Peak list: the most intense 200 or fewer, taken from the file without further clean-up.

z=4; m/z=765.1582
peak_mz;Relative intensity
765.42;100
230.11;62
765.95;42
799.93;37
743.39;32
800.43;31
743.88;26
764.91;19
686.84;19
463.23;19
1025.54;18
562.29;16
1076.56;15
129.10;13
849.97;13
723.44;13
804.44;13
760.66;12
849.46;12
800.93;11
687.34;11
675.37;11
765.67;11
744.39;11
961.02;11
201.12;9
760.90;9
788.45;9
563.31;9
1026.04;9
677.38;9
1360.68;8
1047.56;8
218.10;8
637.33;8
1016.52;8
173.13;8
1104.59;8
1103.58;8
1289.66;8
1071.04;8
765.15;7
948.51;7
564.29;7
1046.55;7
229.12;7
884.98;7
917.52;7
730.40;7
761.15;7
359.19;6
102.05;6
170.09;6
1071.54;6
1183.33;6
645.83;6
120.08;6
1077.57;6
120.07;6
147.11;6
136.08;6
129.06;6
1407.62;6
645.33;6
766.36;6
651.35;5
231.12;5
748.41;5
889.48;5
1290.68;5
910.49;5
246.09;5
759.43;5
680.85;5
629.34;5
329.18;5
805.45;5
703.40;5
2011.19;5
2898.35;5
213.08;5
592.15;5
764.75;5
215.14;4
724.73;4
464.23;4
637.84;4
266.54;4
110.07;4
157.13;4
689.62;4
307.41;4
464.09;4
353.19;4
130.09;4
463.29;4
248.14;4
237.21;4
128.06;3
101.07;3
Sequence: VSVHDIVHPTTGELLVAGGEEITEEVAKK (0.90)
Chemical formula: C134H221N35O46
Theoretical neutral mass: 3056.6030 Da
Share of listed intensity explained: 35%
Bond coverage: 11 of 28
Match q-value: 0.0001
Source protein: DNA-directed RNA polymerase subunit beta' (rpoC, A0A139L2T7)
Taxon: Bacteroides intestinalis
Observed mass: 3056.604 Da
Stretches of unproven order: V1-I6, V7-E13, G18-E20, E24-K28
Ion assignments: b15^2 799.93; b14^2 743.39; b15^2 iso1 800.43; b14^2 iso1 743.88; b13^2 686.84; y1-H2O 129.10; y7 804.44; parent-H2O^4 760.66; b16^2 849.46; b15^2 iso2 800.93; b13^2 iso1 687.34; b14^2 iso2 744.39; parent-NH3^4 760.90; y13 1360.68; y12 1289.66; b21^2 1071.04; y9 1046.55; b17^2 884.98; y8 917.52; y14^2 730.40; parent-NH3^4 iso1 761.15; imm(E) 102.05; b21^2 iso1 1071.54; y12^2 iso1 645.83; y1 147.11; y12^2 645.33; b6 651.35; y13^2 680.85; y7 iso1 805.45; y6 703.40; imm(H) 110.07; y1-NH3 130.09

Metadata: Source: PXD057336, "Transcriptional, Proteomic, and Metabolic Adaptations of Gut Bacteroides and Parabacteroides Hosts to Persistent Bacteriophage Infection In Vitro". Peptides were produced with trypsin as the protease. Instrument: Orbitrap Exploris 480 (fragmentation by HCD).